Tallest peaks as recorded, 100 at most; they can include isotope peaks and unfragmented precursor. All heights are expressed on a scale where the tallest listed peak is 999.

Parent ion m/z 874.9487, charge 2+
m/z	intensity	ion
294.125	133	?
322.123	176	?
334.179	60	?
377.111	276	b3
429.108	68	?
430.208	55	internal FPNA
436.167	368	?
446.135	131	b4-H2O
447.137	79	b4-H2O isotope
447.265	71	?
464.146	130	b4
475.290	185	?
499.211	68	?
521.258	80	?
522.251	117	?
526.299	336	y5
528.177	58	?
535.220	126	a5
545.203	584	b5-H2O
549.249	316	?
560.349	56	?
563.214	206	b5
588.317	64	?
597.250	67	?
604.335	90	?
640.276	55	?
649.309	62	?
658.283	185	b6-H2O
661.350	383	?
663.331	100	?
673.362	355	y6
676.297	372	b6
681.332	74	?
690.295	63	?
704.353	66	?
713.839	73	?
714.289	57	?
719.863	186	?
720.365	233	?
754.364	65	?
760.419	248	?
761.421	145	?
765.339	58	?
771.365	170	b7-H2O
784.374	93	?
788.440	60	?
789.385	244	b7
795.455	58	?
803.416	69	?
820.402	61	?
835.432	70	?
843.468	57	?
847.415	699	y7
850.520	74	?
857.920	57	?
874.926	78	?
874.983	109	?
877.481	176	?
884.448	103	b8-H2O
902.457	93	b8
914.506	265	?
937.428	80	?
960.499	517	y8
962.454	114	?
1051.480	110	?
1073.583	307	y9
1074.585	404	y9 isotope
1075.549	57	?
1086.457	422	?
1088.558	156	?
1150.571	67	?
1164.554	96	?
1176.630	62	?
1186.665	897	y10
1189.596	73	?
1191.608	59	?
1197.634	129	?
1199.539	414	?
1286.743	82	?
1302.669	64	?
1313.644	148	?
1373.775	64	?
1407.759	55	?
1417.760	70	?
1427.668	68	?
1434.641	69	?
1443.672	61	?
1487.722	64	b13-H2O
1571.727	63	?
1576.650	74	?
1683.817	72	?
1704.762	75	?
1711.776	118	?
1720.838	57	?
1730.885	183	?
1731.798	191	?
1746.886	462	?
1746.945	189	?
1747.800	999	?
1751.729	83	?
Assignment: DNM[Oxidation]SVILIC[Propionamide]FPNAPK
Est. probability: 99%
Elemental formula: C77H125N19O23S2; Precursor mass error: +10.9 ppm; Intensity explained: 38%; Bonds covered: 8 of 14; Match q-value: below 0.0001; Protein's organism: Homo sapiens; Order not fixed by the main ion series: D1-M3, P11-K15

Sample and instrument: Species of origin: Homo sapiens. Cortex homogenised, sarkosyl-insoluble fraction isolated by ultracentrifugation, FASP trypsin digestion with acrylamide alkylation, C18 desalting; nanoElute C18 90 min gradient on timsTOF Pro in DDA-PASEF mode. The peptides result from digestion with trypsin. The mass spectrometer used for acquisition was timsTOF Pro.